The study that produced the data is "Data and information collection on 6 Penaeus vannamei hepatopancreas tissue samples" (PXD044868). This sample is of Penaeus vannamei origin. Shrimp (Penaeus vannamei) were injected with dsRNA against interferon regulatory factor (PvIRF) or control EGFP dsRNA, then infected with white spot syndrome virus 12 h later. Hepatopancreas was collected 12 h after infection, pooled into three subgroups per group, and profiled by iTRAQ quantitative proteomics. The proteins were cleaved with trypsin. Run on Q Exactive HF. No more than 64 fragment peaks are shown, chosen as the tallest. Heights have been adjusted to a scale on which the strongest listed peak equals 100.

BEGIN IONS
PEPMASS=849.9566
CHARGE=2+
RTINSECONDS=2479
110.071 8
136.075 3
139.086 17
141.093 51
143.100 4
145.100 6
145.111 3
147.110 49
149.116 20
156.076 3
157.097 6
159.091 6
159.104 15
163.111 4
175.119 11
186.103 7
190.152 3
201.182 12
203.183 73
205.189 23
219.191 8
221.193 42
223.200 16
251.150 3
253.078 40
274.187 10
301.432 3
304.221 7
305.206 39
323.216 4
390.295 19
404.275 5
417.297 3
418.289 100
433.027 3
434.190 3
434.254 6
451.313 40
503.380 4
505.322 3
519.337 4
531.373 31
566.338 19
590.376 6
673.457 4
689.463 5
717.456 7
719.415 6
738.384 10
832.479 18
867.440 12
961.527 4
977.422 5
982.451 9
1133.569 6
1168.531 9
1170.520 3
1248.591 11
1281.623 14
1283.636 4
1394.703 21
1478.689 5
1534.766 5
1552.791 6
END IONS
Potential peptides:
1) (+304.21)-ILWDEGDDK(+304.21)	firm
Formula: C62[13C]14H119N17[15N]2O24
Theoretical neutral mass: 1697.9086 Da
Explained intensity: 36%
Source protein: Putative peroxisomal N(1)-acetyl-spermine/spermidine oxidase-like isoform X1 (C7M84_021663, A0A423U8D3)
Protein positions: 253-261
Organism: Penaeus vannamei
Measured neutral mass: 1697.899 Da
Explained peaks: 451.313 (y1 +K(+304.21)), 566.338 (y2 +D), 738.384 (y4 +GD), 867.440 (y5 +E), 982.451 (y6 +D), 1168.531 (y7 +W), 1281.623 (y8 +L), 418.289 (b1 +(+304.21)-I), 531.373 (b2 +L), 717.456 (b3 +W), 832.479 (b4 +D), 961.527 (b5 +E), 1133.569 (b7 +GD), 1248.591 (b8 +D), 390.295 (a1), 503.380 (a2), 689.463 (a3), 159.091 (W immonium)